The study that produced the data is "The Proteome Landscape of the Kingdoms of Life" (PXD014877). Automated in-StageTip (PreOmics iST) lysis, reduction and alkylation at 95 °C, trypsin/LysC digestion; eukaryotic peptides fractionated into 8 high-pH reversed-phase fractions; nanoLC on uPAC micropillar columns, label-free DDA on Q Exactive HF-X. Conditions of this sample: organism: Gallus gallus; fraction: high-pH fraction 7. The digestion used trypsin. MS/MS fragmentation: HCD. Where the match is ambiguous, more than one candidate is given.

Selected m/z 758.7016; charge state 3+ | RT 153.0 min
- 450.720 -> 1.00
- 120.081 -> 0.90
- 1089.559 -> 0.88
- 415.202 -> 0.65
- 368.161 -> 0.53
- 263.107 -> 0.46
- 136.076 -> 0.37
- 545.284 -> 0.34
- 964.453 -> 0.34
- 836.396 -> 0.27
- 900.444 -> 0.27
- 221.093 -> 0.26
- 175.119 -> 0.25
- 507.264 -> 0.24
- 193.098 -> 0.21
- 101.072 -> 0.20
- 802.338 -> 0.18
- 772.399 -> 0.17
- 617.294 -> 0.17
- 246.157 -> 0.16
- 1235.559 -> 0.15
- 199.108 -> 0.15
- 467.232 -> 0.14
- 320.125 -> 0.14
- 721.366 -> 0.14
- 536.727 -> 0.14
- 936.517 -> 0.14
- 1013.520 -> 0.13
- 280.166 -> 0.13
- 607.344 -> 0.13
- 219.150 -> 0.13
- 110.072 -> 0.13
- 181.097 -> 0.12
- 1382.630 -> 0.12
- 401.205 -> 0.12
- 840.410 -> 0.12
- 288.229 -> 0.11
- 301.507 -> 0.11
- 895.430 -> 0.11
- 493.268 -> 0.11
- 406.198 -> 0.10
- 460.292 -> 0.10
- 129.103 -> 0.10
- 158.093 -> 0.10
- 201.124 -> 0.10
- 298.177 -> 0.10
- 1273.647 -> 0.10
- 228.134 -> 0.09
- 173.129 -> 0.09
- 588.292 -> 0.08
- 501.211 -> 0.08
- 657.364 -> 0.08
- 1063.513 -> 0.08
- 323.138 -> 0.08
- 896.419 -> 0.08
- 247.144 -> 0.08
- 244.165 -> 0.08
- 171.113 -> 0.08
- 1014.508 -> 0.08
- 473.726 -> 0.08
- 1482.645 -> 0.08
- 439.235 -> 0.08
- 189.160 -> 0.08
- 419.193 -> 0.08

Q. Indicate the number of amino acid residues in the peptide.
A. It has 20 residues.

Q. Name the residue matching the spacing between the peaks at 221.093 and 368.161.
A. gap=147.068; residue=phenylalanine (F); residue mass=147.068

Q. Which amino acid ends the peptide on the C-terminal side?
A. Arginine [R].

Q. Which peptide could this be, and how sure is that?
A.
1. GYFVQPTVFGDVQDNM[+15.9949]TIAR (99%)

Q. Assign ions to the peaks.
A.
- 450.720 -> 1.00 unknown
- 120.081 -> 0.90 Imm-F
- 1089.559 -> 0.88 unknown
- 415.202 -> 0.65 unknown
- 368.161 -> 0.53 b3
- 263.107 -> 0.46 unknown
- 136.076 -> 0.37 Imm-Y
- 545.284 -> 0.34 unknown
- 964.453 -> 0.34 y8
- 836.396 -> 0.27 y7
- 900.444 -> 0.27 unknown
- 221.093 -> 0.26 b2
- 175.119 -> 0.25 y1
- 507.264 -> 0.24 unknown
- 193.098 -> 0.21 a2
- 101.072 -> 0.20 Imm-Q
- 802.338 -> 0.18 unknown
- 772.399 -> 0.17 y7-CH4SO
- 617.294 -> 0.17 int. PTVFGD
- 246.157 -> 0.16 y2
- 1235.559 -> 0.15 y11
- 199.108 -> 0.15 unknown
- 467.232 -> 0.14 b4
- 320.125 -> 0.14 int. FGD
- 721.366 -> 0.14 y6
- 536.727 -> 0.14 unknown
- 936.517 -> 0.14 unknown
- 1013.520 -> 0.13 unknown
- 280.166 -> 0.13 int. PTV-H2O
- 607.344 -> 0.13 unknown
- 219.150 -> 0.13 unknown
- 110.072 -> 0.13 unknown
- 181.097 -> 0.12 unknown
- 1382.630 -> 0.12 y12
- 401.205 -> 0.12 unknown
- 840.410 -> 0.12 y15++
- 288.229 -> 0.11 unknown
- 301.507 -> 0.11 unknown
- 895.430 -> 0.11 y16-H2O++
- 493.268 -> 0.11 unknown
- 406.198 -> 0.10 unknown
- 460.292 -> 0.10 y4
- 129.103 -> 0.10 unknown
- 158.093 -> 0.10 y1-NH3
- 201.124 -> 0.10 unknown
- 298.177 -> 0.10 int. PTV
- 1273.647 -> 0.10 unknown
- 228.134 -> 0.09 unknown
- 173.129 -> 0.09 unknown
- 588.292 -> 0.08 unknown
- 501.211 -> 0.08 unknown
- 657.364 -> 0.08 unknown
- 1063.513 -> 0.08 y9
- 323.138 -> 0.08 unknown
- 896.419 -> 0.08 unknown
- 247.144 -> 0.08 unknown
- 244.165 -> 0.08 unknown
- 171.113 -> 0.08 unknown
- 1014.508 -> 0.08 unknown
- 473.726 -> 0.08 y8-H2O++
- 1482.645 -> 0.08 unknown
- 439.235 -> 0.08 a4
- 189.160 -> 0.08 unknown
- 419.193 -> 0.08 int. VFGD

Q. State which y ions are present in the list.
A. y1, y2, y4, y6, y7, y8, y9, y11, y12 and y15.

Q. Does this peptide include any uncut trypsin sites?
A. Count: 0.

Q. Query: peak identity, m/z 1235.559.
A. m/z 1235.559 = y11; the last 11 residues (GDVQDNMTIAR), charge 1+.